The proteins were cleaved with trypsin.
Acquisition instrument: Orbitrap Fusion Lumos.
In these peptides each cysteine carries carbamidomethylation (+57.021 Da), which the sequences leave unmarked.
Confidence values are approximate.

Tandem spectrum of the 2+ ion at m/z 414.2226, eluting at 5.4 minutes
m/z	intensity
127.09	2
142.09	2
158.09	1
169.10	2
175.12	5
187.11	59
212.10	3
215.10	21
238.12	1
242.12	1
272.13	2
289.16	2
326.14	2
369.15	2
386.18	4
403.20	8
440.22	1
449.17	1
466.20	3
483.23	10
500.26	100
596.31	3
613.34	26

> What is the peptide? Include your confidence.
1) DVLPNNR [99%]

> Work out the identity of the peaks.
y4	500.26
a2	187.11
y5	613.34
b2	215.10
y4-NH3	483.23
y3	403.20
y1	175.12
y3-NH3	386.18
int. PN	212.10
y5-NH3	596.31
y2-NH3	272.13
y2	289.16
int. PNN	326.14
y4-NH3^2	242.12
y1-NH3	158.09

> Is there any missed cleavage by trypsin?
No site was missed.

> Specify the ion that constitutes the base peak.
The m/z 500.26 peak is y4, meaning the last 4 residues (PNNR), charge 1+.

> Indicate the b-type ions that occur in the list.
b2.

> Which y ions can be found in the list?
y1, y2, y3, y4 and y5.